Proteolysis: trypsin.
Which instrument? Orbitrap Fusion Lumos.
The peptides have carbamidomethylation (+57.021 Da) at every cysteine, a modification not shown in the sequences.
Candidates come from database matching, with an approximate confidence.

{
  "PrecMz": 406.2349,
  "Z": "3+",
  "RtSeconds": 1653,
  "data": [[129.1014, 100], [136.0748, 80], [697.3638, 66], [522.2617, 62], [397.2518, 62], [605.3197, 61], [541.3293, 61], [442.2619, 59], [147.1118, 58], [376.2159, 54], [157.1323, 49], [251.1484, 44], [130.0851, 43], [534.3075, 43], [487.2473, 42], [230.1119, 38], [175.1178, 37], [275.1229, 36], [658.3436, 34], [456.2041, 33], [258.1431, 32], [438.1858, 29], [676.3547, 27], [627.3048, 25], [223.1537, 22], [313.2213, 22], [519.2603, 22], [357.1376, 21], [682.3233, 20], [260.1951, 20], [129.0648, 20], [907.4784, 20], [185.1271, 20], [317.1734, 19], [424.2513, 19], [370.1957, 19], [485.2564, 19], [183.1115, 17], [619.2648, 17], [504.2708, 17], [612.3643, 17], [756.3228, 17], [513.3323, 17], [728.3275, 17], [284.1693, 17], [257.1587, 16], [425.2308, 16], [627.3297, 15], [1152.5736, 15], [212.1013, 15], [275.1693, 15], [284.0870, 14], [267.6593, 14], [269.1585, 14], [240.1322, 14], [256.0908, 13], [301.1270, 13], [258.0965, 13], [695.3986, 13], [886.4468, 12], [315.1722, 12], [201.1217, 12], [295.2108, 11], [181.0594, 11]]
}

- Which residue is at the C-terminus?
  Lysine, K.

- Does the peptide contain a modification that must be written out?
  No modification to report.

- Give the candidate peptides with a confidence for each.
  #1 KAIEVATQTQK - 0.99

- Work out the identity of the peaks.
  y1-H2O (129.1014), y1-NH3 (130.0851), y1 (147.1118), b2-NH3 (183.1115), y2-H2O (257.1587), y2-NH3 (258.1431), y2 (275.1693), b3-H2O (295.2108), b3 (313.2213), y3 (376.2159), b4-H2O (424.2513), b4-NH3 (425.2308), b4 (442.2619), y4-NH3 (487.2473), y4 (504.2708), a5 (513.3323), b5 (541.3293), y5 (605.3197), b6 (612.3643), y6-H2O (658.3436), y6 (676.3547), b7-H2O (695.3986), y8-H2O (886.4468)

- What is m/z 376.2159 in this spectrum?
  m/z 376.2159 is labelled y3, which refers to the last 3 residues (TQK), charge 1+.